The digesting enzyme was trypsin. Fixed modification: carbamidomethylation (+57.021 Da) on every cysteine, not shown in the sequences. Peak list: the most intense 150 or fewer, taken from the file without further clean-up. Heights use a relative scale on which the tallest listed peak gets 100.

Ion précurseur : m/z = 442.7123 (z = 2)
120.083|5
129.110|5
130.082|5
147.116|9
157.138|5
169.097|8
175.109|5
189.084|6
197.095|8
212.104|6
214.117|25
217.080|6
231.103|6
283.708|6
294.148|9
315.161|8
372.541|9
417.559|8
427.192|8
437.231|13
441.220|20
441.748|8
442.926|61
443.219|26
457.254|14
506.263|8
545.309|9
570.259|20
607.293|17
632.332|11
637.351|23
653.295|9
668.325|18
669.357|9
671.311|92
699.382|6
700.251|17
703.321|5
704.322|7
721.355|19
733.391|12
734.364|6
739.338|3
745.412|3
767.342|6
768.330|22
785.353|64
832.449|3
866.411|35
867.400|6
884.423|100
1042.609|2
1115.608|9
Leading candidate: VNTEFM[+15.9949]K
Confidence: firm, 99%
Molecular formula: C38H61N9O13S
Precursor error: -1.0 ppm
Matched intensity: 47%
Bonds covered: 4 of 6
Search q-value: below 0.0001
Precursor neutral mass: 883.410 Da
Order not fixed by the main ion series: E4-F5, M6-K7
Annotation:
immonium F 120.083
b2-NH3 197.095
b2 214.117
y2 294.148
b3 315.161
y4-CH4SO 506.263
y4 570.259
y5-H2O 653.295
y5 671.311
y6-CH4SO 721.355
y6-H2O 767.342
y6-NH3 768.330
y6 785.353
precursor 884.423